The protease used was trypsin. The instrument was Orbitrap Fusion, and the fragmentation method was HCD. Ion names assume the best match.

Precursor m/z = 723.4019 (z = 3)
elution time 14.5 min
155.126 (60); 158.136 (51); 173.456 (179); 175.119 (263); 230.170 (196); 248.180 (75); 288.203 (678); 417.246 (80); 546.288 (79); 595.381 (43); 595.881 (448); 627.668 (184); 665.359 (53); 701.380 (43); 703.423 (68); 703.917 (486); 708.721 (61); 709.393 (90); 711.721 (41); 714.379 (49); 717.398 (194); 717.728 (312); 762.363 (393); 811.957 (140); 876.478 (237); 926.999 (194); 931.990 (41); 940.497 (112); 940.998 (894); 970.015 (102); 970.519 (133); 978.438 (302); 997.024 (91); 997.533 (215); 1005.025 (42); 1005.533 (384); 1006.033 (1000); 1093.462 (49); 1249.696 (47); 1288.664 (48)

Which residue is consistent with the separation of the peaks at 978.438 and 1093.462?
Peak-to-peak difference 115.024; matches aspartate (D), residue mass 115.027.

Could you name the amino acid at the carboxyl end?
Arginine, R.

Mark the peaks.
y1 +R (175.12), y2 +I (288.20), y3 +E (417.25), y4 +E (546.29), y6 +SE (762.36), y8 +TD (978.44), y9 +D (1093.46), b4++ (595.88), b6++ +TD (703.92), b8++ +SE (811.96), b9++ +E (876.48), b10++ +E (941.00), b11++ +I (997.53), b10-H2O++ (931.99), prec-H2O+++ (717.40), prec-NH3+++ (717.73), tag ion (230.17)

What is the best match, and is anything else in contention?
(tmt)-K(tmt)MK(tmt)DTDSEEEIR
Conf.: high, 99%
Alternatives: -